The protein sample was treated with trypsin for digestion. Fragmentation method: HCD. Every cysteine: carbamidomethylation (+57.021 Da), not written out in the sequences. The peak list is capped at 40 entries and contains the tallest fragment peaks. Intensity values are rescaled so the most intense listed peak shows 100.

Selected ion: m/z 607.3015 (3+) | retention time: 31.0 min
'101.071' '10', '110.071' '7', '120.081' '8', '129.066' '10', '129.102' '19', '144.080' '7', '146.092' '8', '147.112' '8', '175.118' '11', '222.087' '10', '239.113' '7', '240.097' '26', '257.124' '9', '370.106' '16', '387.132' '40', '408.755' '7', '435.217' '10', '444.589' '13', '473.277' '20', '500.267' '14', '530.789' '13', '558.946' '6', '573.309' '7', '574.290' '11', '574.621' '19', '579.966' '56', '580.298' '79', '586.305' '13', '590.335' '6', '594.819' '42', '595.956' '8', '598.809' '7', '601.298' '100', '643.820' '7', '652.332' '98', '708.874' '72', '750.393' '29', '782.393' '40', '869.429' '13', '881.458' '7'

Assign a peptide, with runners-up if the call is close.
QQM(ox)LDQDELLASTRR
Confidence: 99%
Alternative assignments: -

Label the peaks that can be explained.
601.298: p-H2O+++, 652.332: y11++, 708.874: y12++, 594.819: y10++, 387.132: b3-NH3, 782.393: y13++, 750.393: y13-CH4SO++, 240.097: b2-NH3, 473.277: y8++, 586.305: y10-NH3++, 530.789: y9++, 175.118: y1, 101.071: a1, 257.124: b2, 643.820: y11-NH3++, 408.755: y7++, 239.113: b2-H2O, 573.309: y5-NH3, 590.335: y5

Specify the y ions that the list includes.
y1, y5, y7, y8, y9, y10, y11, y12 and y13.